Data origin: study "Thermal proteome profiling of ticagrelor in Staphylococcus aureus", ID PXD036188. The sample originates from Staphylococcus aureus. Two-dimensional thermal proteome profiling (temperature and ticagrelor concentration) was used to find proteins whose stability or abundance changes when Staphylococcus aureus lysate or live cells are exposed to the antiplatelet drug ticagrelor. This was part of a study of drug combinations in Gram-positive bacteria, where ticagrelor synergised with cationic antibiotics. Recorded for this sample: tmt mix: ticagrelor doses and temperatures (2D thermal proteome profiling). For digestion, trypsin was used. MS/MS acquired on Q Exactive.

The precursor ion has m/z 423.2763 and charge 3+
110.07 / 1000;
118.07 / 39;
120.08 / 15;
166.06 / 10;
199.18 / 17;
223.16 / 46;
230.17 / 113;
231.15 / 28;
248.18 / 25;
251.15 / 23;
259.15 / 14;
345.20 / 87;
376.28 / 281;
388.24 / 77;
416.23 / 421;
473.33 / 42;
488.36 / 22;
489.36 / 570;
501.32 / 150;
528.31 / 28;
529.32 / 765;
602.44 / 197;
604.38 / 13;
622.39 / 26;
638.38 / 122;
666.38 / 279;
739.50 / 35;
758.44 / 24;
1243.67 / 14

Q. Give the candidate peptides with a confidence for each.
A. (tmt)-DAIHILK(tmt), firm

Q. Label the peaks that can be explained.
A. y1 376.28; y2 489.36; y3 602.44; y4 739.50; b1 345.20; b2 416.23; b3 529.32; b4 666.38; a2 388.24; a3 501.32; a4 638.38; IH-CO internal 223.16; IH internal 251.15; H immonium 110.07; cleaved tag 230.17

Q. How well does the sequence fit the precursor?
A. From the calculated m/z, 423.2761, an error of +0.4 ppm follows.